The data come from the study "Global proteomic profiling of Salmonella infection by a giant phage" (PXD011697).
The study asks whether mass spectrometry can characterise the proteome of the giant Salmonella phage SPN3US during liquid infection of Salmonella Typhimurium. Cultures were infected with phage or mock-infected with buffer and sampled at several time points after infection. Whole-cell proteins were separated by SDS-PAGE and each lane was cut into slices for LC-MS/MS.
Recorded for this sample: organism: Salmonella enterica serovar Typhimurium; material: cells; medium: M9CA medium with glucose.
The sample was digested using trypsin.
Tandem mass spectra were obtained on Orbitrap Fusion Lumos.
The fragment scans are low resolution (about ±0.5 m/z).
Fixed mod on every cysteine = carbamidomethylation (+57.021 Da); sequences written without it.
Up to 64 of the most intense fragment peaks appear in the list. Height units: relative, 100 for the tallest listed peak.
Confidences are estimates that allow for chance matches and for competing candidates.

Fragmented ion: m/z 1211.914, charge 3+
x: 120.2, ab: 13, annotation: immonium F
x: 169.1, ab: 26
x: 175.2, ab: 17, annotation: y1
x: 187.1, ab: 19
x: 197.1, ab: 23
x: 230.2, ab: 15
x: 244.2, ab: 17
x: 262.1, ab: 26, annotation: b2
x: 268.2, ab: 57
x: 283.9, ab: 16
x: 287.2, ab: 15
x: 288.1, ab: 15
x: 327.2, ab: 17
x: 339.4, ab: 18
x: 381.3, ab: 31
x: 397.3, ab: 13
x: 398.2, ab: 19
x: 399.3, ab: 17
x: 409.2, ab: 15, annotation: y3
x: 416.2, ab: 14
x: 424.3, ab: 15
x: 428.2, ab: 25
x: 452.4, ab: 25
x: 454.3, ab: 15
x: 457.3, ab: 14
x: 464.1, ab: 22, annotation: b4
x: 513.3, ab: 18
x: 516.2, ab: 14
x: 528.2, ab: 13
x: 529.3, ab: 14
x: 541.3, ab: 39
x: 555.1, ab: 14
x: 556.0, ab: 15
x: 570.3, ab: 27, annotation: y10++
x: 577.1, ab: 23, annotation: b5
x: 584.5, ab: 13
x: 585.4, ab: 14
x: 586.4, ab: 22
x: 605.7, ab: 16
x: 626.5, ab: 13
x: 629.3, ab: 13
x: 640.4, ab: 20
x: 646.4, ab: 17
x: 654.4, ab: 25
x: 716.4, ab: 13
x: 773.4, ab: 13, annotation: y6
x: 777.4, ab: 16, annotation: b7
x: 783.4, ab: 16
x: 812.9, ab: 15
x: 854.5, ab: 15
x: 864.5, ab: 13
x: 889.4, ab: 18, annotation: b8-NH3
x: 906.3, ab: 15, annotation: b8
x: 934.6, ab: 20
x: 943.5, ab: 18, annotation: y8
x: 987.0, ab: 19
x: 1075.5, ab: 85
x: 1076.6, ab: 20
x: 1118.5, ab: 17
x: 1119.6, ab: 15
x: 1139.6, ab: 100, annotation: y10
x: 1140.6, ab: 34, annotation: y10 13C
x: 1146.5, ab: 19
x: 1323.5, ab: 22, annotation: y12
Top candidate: NM(+15.99)SDLSLETTLFNETLSMPVALAPVGLCGM(+15.99)YAR 90%
PTMs: oxidation on M2 and oxidation on M30; Calculated monoisotopic mass: 3632.7235 Da; Share of listed intensity explained: 28%; Residues the ladder does not order: N1-M2, S3-D4, S6-L7, T9-A21, L22-A23, P24-V25, G26-L27, C28-M30, Y31-A32